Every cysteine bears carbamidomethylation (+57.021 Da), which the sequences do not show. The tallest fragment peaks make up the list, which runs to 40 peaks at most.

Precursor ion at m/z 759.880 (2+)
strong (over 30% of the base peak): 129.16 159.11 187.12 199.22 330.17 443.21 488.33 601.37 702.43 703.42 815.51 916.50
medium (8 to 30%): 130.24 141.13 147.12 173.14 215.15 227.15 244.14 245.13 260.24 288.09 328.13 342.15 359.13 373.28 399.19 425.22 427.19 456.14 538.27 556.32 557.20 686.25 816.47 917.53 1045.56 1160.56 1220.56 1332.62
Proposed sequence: GEGDDETITIDLLK
P(correct): 0.99
Modifications: none | Calculated monoisotopic mass: 1517.7461 Da | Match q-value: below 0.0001 | Organism: Trichodesmium erythraeum | Observed mass: 1517.745 Da | Residues the ladder does not order: G1-E2
Fragment assignments: 147.12 y1 +K; 260.24 y2 +L; 373.28 y3 +L; 488.33 y4 +D; 601.37 y5 +I; 702.43 y6 +T; 815.51 y7 +I; 916.50 y8 +T; 1045.56 y9 +E; 1160.56 y10 +D; 1332.62 y12 +GD; 187.12 b2 +GE; 244.14 b3 +G; 359.13 b4 +D; 129.16 y1-H2O; 456.14 b5-H2O; 686.25 b7-H2O; 159.11 a2; 703.42 y6 isotope; 816.47 y7 isotope; 917.53 y8 isotope

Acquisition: Sample from Trichodesmium erythraeum IMS101. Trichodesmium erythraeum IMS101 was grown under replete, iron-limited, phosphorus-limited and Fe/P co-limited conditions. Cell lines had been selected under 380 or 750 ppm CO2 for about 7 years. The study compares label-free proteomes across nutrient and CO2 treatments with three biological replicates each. Experimental condition: strain: IMS101. Enzyme used for proteolysis: trypsin. Data were collected on Orbitrap Fusion. Fragments were measured at unit resolution, so match them within 0.5 m/z.